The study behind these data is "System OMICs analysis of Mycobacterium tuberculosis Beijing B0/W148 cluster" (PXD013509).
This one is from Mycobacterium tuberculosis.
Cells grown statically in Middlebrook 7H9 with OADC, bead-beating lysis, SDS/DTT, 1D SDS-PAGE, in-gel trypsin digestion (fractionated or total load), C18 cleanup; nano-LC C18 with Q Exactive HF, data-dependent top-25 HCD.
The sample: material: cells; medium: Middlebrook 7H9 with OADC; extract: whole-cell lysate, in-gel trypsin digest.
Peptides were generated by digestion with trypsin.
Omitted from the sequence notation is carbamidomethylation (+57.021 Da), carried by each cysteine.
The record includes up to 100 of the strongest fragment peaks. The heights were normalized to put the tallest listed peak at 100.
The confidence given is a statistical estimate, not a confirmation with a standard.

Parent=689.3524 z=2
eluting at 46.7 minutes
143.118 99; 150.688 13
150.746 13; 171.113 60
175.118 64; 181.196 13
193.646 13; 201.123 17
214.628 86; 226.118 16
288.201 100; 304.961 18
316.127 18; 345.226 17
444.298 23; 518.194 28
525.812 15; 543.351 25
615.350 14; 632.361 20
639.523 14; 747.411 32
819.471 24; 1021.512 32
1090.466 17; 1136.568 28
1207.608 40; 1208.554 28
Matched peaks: {"143.12": "a2", "171.11": "b2", "175.12": "y1", "345.23": "y3", "444.30": "y4", "543.35": "y5", "819.47": "y7", "1021.51": "y9", "1136.57": "y10", "1207.61": "y11"}
Matches:
* AVADSDEFVVAVR	99%
Formula: C60H96N16O21 | Error: -2.4 ppm | Backbone bonds with an ion: 8 of 12 | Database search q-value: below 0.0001 | Residues the ladder does not order: A1-V2, S5-D6, E7-F8, A11-V12